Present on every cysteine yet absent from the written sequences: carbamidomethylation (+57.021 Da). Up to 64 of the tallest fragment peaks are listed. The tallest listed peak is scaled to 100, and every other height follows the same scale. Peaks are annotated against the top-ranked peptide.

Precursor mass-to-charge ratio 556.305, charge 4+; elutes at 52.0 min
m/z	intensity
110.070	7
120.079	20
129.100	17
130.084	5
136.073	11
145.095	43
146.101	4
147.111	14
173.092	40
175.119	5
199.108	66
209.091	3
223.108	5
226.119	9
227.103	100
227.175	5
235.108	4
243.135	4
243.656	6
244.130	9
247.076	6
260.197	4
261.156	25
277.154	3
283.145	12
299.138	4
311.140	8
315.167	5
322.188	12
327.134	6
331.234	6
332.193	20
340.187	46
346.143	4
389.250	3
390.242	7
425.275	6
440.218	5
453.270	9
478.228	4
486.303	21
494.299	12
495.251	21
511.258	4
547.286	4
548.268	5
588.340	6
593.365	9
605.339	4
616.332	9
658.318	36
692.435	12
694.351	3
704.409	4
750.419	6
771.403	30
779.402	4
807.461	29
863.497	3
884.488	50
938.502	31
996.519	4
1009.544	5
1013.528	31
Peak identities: 175.12 y1 | 389.25 y3 | 486.30 y4 | 243.66 y4^2 | 704.41 y6 | 322.19 b3 | 605.34 b6 | 694.35 b14-H2O^2 | 110.07 imm H | 120.08 imm F
Proposed peptide: ALHPSVPAFGGHSFLAFPTLR - 70% or LTPQGQRDLDRIAGQVAAANK - 10%
Neutral mass: 2221.191 Da

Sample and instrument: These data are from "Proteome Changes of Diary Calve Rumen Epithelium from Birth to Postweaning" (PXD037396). Source organism: Bos taurus. Experimental condition: strain: Holstein; material: rumen epithelium. Peptides were generated by digestion with trypsin. Instrument: Q Exactive HF; fragmentation: HCD.